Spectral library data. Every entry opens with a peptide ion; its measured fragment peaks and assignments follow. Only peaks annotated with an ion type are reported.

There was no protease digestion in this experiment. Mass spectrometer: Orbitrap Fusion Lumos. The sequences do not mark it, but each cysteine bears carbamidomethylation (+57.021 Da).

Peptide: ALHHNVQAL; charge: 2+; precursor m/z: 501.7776
101.071 86 <imm. Q>, 110.071 112 <imm. H>, 132.102 150 <y1+>, 157.133 95 <a2+>, 185.128 29 <b2+>
203.138 155 <y2+>, 252.108 25 <HN internal>, 275.124 32 <HH internal>, 313.186 66 <y3-H2O+>, 322.186 58 <b3+>
331.196 20 <y3+>, 351.176 26 <HNV internal>, 431.250 44 <a4+>, 459.245 89 <b4+>, 479.236 32 <HNVQ internal>
488.234 42 <HHNV internal>, 545.293 26 <a5+>, 573.287 373 <b5+>, 644.359 503 <a6+>, 672.356 810 <b6+>
772.420 210 <a7+>, 783.388 125 <b7-NH3+>, 800.414 999 <b7+>, 818.429 60 <y7+>, 854.422 143 <b8-NH3+>
871.450 310 <b8+>
Match probability: 0.99

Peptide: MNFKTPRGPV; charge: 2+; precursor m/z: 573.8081
104.053 47 <imm. M>, 120.080 34 <imm. F>, 229.063 33 <b2-NH3+>, 246.090 176 <b2+>, 276.170 52 <FK internal>
393.158 48 <b3+>, 491.262 12 <NFKT internal>, 504.227 12 <b4-NH3+>, 521.252 12 <b4+>, 525.313 225 <y5+>
608.351 20 <y6-H2O+>, 609.335 10 <y6-NH3+>, 622.297 49 <b5+>, 626.360 382 <y6+>, 754.455 324 <y7+>
883.511 20 <y8-H2O+>, 901.523 365 <y8+>, 998.537 55 <y9-NH3+>, 1015.566 309 <y9+>, 1146.605 999 <prec+>
Match probability: 0.99